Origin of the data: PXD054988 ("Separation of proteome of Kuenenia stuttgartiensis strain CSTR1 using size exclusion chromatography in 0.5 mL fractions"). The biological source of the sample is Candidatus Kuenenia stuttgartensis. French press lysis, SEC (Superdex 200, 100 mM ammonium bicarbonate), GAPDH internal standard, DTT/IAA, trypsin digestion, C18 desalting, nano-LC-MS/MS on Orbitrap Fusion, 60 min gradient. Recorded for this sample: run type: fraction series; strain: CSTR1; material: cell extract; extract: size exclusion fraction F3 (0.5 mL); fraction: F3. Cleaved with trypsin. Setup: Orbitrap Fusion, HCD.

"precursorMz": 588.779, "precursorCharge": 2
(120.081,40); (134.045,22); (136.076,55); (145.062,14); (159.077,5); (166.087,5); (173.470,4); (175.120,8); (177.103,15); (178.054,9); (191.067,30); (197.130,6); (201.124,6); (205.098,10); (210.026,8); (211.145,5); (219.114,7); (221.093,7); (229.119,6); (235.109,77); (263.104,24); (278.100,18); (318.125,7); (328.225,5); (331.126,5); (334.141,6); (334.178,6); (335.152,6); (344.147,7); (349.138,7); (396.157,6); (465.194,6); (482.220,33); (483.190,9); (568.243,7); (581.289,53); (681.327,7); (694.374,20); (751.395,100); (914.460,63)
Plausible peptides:
1) DFYGLVFC(cam)R (prob. 99%)
Formula: C55H77N13O14S
Theoretical neutral mass: 1175.5434 Da
Intensity explained: 70%
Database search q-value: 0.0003
Precursor neutral mass: 1175.543 Da
Peak annotations: 175.120 y1; 335.152 y2; 482.220 y3; 581.289 y4; 694.374 y5; 751.395 y6; 914.460 y7; 263.104 b2; 483.190 b4; 318.125 y2-NH3; 465.194 y3-NH3; 235.109 a2; 221.093 YG internal; 334.178 YGL internal; 120.081 imm. F; 136.076 imm. Y